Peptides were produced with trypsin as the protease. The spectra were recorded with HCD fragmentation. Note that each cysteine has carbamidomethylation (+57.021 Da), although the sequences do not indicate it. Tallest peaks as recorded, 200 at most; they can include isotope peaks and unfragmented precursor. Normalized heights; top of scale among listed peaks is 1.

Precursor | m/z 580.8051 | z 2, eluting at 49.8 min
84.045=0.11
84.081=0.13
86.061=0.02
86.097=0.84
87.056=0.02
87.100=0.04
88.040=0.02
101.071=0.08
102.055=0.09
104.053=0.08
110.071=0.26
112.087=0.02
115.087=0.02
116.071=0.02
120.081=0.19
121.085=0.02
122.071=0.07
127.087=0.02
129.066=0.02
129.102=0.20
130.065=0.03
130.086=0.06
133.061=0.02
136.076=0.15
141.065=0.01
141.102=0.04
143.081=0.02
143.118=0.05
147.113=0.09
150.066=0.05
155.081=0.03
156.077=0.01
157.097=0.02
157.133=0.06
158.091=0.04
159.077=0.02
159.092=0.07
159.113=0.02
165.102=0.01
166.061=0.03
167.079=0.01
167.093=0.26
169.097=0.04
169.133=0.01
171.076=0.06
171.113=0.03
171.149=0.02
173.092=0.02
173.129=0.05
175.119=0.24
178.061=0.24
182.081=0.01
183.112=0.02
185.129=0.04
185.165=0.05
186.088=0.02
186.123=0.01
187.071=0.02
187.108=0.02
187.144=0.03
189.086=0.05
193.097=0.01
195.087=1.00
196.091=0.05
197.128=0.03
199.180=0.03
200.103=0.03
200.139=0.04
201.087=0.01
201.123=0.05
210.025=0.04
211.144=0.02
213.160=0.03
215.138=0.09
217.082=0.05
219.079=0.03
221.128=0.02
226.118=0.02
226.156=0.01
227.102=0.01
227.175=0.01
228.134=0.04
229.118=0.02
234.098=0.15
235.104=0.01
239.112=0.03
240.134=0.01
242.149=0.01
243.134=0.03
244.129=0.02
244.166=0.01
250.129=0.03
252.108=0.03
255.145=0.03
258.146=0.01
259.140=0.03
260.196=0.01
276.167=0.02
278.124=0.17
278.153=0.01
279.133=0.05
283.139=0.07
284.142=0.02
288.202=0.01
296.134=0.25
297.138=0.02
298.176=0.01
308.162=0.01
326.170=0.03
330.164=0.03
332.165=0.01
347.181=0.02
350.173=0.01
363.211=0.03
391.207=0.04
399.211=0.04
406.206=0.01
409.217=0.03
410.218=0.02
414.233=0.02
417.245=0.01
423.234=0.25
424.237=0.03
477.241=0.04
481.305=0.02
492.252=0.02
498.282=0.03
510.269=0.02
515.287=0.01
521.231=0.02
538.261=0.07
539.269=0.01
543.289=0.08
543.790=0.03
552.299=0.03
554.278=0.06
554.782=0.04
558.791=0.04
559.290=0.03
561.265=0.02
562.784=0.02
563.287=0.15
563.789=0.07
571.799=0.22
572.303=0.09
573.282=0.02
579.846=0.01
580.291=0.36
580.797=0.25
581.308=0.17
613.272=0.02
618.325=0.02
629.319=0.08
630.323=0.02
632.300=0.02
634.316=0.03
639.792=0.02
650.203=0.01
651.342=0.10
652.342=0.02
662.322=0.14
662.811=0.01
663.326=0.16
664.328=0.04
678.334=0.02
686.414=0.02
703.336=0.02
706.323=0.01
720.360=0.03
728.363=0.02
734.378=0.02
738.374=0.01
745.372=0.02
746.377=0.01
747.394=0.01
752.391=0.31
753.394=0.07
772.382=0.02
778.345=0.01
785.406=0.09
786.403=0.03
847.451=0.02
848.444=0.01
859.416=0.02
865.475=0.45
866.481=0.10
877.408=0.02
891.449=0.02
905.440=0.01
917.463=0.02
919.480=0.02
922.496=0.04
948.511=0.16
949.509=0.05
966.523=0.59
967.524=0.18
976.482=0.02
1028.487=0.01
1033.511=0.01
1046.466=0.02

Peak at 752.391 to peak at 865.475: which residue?
Between the peaks lies a gap of 113.084, matching leucine or isoleucine (L/I), for which the residue mass is 113.084.

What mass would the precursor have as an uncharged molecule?
Applying (m/z − 1.00728) × 2 yields 1159.596 Da.

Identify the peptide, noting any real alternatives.
GHTLTLN(+0.98)FTR
Chance of being right: 0.99

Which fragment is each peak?
86.097: Imm-L/I | 87.100: Imm-L/I isotope | 110.071: Imm-H | 112.087: Imm-R-NH3 | 120.081: Imm-F | 121.085: Imm-F isotope | 158.091: y1-NH3 | 167.093: a2 | 175.119: y1 | 187.144: internal TL-CO | 195.087: b2 | 196.091: b2 isotope | 197.128: internal TL-H2O | 201.123: internal LN(+0.98)-CO | 215.138: internal TL | 229.118: internal LN(+0.98) | 239.112: internal HT | 259.140: y2-NH3 | 276.167: y2 | 278.124: b3-H2O | 296.134: b3 | 297.138: b3 isotope | 330.164: internal TLN(+0.98) | 391.207: b4-H2O | 406.206: y3-NH3 | 409.217: b4 | 423.234: y3 | 424.237: y3 isotope | 492.252: b5-H2O | 510.269: b5 | 521.231: y4-NH3 | 538.261: y4 | 539.269: y4 isotope | 543.289: y9-H2O(2+) | 543.790: y9-H2O(2+) isotope | 552.299: y9(2+) | 571.799: prec-H2O(2+) | 572.303: prec-H2O(2+) isotope | 634.316: y5-NH3 | 651.342: y5 | 652.342: y5 isotope | 720.360: b7-H2O | 734.378: y6-H2O | 738.374: b7 | 752.391: y6 | 753.394: y6 isotope | 865.475: y7 | 866.481: y7 isotope | 948.511: y8-H2O | 949.509: y8-H2O isotope | 966.523: y8 | 967.524: y8 isotope

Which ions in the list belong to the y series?
y1, y2, y3, y4, y5, y6, y7, y8 and y9.